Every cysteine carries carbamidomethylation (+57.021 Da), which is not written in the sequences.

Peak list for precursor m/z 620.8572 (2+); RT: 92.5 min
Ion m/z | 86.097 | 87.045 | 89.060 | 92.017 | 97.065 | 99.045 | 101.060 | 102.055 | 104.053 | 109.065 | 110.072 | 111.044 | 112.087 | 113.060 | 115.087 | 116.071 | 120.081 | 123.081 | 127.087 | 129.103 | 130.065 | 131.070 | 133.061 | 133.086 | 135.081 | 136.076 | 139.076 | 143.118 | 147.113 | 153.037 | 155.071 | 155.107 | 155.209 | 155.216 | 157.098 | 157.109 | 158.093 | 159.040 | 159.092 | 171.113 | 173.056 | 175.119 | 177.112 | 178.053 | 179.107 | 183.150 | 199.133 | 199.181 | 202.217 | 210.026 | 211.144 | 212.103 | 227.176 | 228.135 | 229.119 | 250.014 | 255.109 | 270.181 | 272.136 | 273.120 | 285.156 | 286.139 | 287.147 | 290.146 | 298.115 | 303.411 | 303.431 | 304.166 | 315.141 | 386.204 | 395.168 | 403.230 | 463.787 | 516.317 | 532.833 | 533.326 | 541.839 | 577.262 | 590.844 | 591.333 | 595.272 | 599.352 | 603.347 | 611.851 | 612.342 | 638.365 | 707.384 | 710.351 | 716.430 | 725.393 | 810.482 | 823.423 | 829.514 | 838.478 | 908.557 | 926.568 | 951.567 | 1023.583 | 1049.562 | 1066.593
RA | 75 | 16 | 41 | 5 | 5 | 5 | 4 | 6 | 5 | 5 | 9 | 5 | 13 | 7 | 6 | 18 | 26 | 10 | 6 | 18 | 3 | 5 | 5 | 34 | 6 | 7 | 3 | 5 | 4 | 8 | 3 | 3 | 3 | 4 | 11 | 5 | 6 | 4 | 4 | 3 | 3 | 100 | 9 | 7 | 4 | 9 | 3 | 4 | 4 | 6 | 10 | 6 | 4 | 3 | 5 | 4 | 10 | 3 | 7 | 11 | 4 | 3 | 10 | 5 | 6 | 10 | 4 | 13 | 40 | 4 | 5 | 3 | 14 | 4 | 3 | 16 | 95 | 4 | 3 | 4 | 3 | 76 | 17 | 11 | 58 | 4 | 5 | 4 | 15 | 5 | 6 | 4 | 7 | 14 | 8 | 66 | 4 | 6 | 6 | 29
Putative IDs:
* (carb)-DRPLLSLIDR [85%]
Chemical formula: C53H93N17O17
Share of listed intensity explained: 58%
Cleavages seen: 9 of 9
From protein: Uncharacterized protein (NITINOP_0677, A0A0S4KTF0)
Protein's organism: Candidatus Nitrospira
Residues the ladder does not order: none
What each peak is:
m/z 175.12: y1
m/z 290.15: y2
m/z 403.23: y3
m/z 516.32: y4
m/z 603.35: y5
m/z 716.43: y6
m/z 829.51: y7
m/z 926.57: y8
m/z 463.79: y8++
m/z 541.84: y9++
m/z 159.04: b1
m/z 315.14: b2
m/z 638.37: b5
m/z 725.39: b6
m/z 838.48: b7
m/z 951.57: b8
m/z 1066.59: b9
m/z 157.11: y1-H2O
m/z 158.09: y1-NH3
m/z 272.14: y2-H2O
m/z 273.12: y2-NH3
m/z 386.20: y3-NH3
m/z 908.56: y8-H2O
m/z 532.83: y9-H2O++
m/z 533.33: y9-NH3++
m/z 298.12: b2-NH3
m/z 395.17: b3-NH3
m/z 707.38: b6-H2O
m/z 1049.56: b9-NH3
m/z 287.15: a2
m/z 810.48: a7
m/z 611.85: prec-H2O++
m/z 612.34: prec-NH3++
m/z 183.15: int. PL-CO
m/z 199.18: int. LL-CO
m/z 211.14: int. PL
m/z 227.18: int. LL
m/z 229.12: int. ID
m/z 86.10: imm L/I
m/z 112.09: imm R-NH3

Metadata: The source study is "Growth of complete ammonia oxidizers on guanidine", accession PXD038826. This one is from Candidatus Nitrospira inopinata. Proteolytic enzyme: trypsin. These are HCD spectra acquired on Q Exactive HF.